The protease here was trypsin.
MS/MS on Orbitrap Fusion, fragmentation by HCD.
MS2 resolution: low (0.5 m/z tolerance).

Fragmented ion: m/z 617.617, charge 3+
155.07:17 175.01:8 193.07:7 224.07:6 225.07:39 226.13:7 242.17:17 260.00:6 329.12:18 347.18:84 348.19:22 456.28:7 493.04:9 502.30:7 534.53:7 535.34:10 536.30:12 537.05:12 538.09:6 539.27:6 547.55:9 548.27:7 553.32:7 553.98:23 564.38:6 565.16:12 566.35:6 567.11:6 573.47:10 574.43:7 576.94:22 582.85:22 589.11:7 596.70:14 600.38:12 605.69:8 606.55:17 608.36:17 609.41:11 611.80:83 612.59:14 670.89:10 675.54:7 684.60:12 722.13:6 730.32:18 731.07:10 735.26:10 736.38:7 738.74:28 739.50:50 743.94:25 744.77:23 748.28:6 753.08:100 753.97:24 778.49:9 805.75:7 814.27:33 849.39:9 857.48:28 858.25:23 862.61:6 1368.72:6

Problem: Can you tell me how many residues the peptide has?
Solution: 18 amino acid residues.

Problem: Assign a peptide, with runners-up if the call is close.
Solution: HSASQEGQDTIRGHPGSS
Conf.: 99%
Could also be: none found

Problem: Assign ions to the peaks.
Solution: 175.01 y2-H2O, 193.07 y2, 225.07 b2, 329.12 y4-H2O, 347.18 y4, 456.28 y9 2+, 553.98 b16 3+, 582.85 b17 3+, 606.55 y12 2+, 611.80 parent-H2O 3+, 670.89 y13 2+, 675.54 b13-H2O 2+, 684.60 b13 2+, 735.26 y14 2+, 743.94 b14-H2O 2+, 753.08 b14 2+, 778.49 y15 2+, 814.27 y16 2+, 857.48 y17 2+

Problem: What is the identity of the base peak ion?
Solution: The ion at m/z 753.08 is b14 2+, corresponding to the first 14 residues (HSASQEGQDTIRGH), charge 2+.

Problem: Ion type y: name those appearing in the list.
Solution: y2, y4, y9, y12, y13, y14, y15, y16 and y17.

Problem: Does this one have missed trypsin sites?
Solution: 1 missed, following R12.

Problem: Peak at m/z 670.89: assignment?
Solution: The peak at m/z 670.89 comes from y13 2+, that is, the last 13 residues (EGQDTIRGHPGSS), charge 2+.